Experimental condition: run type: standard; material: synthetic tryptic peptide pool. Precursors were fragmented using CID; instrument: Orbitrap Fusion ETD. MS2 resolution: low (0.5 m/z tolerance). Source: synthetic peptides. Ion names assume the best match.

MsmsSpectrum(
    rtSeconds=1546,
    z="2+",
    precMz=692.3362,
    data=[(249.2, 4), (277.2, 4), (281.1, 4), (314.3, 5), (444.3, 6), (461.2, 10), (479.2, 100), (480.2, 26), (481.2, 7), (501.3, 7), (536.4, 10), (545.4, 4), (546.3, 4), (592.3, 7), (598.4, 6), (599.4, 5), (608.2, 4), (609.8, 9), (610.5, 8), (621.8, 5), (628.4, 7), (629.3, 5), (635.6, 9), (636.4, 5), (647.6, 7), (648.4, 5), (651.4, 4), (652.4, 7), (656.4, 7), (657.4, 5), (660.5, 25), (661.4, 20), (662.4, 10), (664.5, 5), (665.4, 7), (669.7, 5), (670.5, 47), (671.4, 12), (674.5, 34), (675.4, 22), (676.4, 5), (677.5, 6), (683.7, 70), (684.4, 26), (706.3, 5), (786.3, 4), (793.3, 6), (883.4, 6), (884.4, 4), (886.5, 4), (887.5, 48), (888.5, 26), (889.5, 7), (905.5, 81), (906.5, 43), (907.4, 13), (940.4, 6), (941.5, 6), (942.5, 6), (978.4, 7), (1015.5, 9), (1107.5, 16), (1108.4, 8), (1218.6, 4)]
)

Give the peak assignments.
y2 +DM[Oxidation]	281.1
y4 +PT	479.2
y5 +L	592.3
y7 +PP	786.3
y8 +P	883.4
y9 +G	940.4
b4	444.3
b5 +G	501.3
b6 +P	598.4
b9 +PPL	905.5
b12 +PTD	1218.6
b12 2+	609.8
y4-H2O	461.2
b9-H2O	887.5
precursor-H2O 2+	683.7
y4 isotope	480.2
y8 isotope	884.4
b9 isotope	906.5

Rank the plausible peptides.
  EGTRGPPPLPTDM[Oxidation] [near certain]